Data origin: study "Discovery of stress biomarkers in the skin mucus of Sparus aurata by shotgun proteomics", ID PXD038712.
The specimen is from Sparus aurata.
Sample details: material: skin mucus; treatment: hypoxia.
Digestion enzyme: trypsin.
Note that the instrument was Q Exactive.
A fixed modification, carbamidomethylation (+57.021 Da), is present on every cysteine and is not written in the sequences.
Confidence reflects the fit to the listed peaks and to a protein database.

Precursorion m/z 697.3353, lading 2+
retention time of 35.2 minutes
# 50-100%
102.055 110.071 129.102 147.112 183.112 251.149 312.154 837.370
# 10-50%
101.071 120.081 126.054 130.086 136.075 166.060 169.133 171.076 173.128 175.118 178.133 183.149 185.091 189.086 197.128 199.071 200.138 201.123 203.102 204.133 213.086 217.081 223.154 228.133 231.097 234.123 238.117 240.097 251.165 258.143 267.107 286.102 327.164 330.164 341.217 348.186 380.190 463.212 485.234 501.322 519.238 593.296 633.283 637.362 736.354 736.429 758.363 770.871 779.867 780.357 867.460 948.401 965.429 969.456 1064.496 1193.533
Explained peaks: 101.071 = immonium Q, 102.055 = immonium E, 120.081 = immonium F, 129.102 = y1-18, 130.086 = y1-17, 147.112 = y1, 173.128 = a2, 183.112 = b2-18, 201.123 = b2, 258.143 = y2-17, 312.154 = b3-18, 330.164 = b3, 519.238 = y4, 633.283 = y5, 780.357 = y6, 837.370 = y7, 948.401 = y8-17, 965.429 = y8, 1064.496 = y9, 1193.533 = y10
Peptide: VTEVQGFNDEQK
ID confidence: 99%
Mods: none
Stretches of unproven order: V1-T2, D9-Q11